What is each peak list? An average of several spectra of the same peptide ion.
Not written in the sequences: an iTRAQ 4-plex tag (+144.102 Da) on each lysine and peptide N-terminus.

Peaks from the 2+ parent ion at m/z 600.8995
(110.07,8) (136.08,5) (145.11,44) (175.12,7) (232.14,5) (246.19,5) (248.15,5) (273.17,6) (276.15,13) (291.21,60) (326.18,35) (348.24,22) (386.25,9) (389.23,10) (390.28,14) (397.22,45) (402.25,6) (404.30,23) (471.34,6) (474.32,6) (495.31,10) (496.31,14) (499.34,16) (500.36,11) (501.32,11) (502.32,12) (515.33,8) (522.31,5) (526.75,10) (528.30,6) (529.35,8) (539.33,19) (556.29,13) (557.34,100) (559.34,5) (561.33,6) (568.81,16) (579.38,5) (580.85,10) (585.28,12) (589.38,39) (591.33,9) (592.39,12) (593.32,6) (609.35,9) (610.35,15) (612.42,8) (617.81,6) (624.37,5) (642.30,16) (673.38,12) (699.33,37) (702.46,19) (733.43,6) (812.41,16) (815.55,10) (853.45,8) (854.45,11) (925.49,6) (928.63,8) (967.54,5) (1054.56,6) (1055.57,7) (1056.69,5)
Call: QLLLGQIK
Reliability: 99%
Chemical formula: C50[13C]6H101N13[15N]2O13; Share of listed intensity explained: 29%; Bond coverage: 6 of 7; Order taken from the database: G5-Q6
Peak annotations:
145.11,tag ion
273.17,b1
291.21,y1
386.25,b2
404.30,y2
471.34,a3
499.34,b3
515.33,y3-NH3
589.38,y4
592.39,p-NH3^2
612.42,b4
702.46,y5
815.55,y6
928.63,y7

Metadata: The sample comes from Plasmodium falciparum. Spectra were acquired by HCD fragmentation.